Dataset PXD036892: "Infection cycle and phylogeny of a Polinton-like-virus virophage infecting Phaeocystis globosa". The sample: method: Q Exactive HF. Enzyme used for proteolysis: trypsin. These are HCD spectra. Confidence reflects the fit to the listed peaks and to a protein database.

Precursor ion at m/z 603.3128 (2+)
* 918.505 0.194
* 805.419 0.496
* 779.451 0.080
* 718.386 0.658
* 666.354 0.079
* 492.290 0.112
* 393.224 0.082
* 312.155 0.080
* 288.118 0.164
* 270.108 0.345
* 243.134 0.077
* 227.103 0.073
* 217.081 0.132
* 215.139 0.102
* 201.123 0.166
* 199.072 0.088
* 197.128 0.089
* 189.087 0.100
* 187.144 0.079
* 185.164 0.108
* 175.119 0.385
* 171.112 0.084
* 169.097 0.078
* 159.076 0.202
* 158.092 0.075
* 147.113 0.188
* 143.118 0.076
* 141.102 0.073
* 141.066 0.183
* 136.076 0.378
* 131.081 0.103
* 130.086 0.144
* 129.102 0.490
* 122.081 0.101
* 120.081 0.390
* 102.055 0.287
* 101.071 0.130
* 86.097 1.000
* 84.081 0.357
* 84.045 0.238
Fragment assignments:
E-H2O immonium 84.045
L/I immonium 86.097
E immonium 102.055
F immonium 120.081
a2 131.081
b2-H2O 141.066
y1-NH3 158.092
b2 159.076
y1 175.119
internal SE-CO 189.087
internal SE-H2O 199.072
internal LS 201.123
internal EL-CO 215.139
internal SE 217.081
internal PE 227.103
internal EL 243.134
b3-H2O 270.108
b3 288.118
y3 393.224
y4 492.290
y6 718.386
y7 805.419
y8 918.505
Peptide: ASELSPEVFAR (0.99)
Calculated monoisotopic mass: 1204.6088 Da
Error: +1.9 ppm
Intensity explained: 68%
Cleavages seen: 7 of 10
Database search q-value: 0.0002
Protein: Uncharacterized protein (PANT1444_LOCUS10575, A0A7S0HII1)
Position in protein: 303-313
Order not fixed by the main ion series: A1-S2, P6-E7, F9-A10